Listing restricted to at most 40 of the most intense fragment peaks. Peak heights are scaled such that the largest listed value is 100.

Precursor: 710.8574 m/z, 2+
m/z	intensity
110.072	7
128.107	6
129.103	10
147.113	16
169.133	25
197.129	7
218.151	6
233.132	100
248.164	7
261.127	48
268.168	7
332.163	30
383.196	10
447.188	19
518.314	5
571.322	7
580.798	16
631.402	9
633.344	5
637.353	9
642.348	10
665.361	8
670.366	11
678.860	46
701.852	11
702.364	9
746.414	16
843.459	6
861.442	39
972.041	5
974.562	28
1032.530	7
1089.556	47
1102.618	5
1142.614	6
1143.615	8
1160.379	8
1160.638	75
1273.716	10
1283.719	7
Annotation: 147.113 (y1); 248.164 (y2); 746.414 (y6); 861.442 (y7); 1089.556 (y9); 580.798 (y10^2); 261.127 (b2); 332.163 (b3); 447.188 (b4); 129.103 (y1-H2O); 197.129 (b2-CH4SO); 268.168 (b3-CH4SO); 233.132 (a2); 678.860 (p-CH4SO^2); 701.852 (p-H2O^2)
Sequence: M[Oxidation]LADLDDLNRTK
Match confidence: near certain
Modifications: oxidation on M1 | Theoretical neutral mass: 1419.7028 Da | Intensity explained: 59% | Cleavages seen: 7 of 11 | Protein match: FYVE and coiled-coil domain-containing protein 1 (FYCO1, Q9BQS8) | Protein positions: 1123-1134 | Measured neutral mass: 1419.700 Da

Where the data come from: organism=Homo sapiens. Digestion of the proteins employed trypsin. Fragmentation was carried out by HCD.